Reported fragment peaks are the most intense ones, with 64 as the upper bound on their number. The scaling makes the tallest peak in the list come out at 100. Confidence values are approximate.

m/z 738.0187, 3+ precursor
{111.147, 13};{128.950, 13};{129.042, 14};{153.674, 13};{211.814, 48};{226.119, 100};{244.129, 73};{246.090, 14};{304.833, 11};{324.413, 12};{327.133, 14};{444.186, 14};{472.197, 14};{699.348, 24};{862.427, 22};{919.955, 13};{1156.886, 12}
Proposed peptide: GSVMNPNDHPHGGGEGRAPIGR
ID confidence: 60%
Other contenders: another sequence or form, probability 40%
Assigned peaks:
{111.147, 13} (n/a);{128.950, 13} (n/a);{129.042, 14} (n/a);{153.674, 13} (n/a);{211.814, 48} (n/a);{226.119, 100} (b3-H2O);{244.129, 73} (b3);{246.090, 14} (internal MN);{304.833, 11} (n/a);{324.413, 12} (n/a);{327.133, 14} (n/a);{444.186, 14} (n/a);{472.197, 14} (n/a);{699.348, 24} (y14++);{862.427, 22} (y17++);{919.955, 13} (n/a);{1156.886, 12} (n/a)

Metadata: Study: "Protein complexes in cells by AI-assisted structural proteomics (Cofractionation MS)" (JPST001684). The specimen is from Bacillus subtilis subsp. subtilis str. 168. Recorded for this sample: strain: 168. Peptides were produced with trypsin as the protease. Data acquired on Q Exactive.